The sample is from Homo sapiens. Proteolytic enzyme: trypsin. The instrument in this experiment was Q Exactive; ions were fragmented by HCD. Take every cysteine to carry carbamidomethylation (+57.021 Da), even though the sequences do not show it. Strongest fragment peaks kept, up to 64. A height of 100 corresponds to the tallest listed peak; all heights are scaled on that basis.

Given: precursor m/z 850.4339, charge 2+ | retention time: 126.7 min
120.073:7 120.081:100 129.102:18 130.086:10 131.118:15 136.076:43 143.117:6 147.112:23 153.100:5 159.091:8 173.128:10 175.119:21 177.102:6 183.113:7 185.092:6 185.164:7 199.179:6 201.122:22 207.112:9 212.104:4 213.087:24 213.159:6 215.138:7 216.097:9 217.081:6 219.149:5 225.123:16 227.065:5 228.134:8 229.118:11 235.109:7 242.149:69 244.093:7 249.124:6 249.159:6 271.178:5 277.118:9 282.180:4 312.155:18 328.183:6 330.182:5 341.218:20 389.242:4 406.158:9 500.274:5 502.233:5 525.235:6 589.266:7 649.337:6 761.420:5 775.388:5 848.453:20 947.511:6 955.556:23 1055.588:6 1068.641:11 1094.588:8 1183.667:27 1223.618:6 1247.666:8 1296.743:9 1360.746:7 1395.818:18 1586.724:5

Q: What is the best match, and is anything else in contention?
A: ISFEEFVSLMQELK (confidence 99%)

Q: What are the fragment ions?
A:
- y1, 147.112
- y3, 389.242
- y6, 761.420
- y7, 848.453
- y8, 947.511
- y9, 1094.588
- y10, 1223.618
- b2, 201.122
- y1-H2O, 129.102
- y1-NH3, 130.086
- y4-NH3, 500.274
- b2-H2O, 183.113
- b3-H2O, 330.182
- a2, 173.128
- int. FEE, 406.158
- int. LMQE, 502.233
- immonium F, 120.081

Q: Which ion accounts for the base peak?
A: The identity of the m/z 120.081 peak is immonium F: the immonium ion of phenylalanine.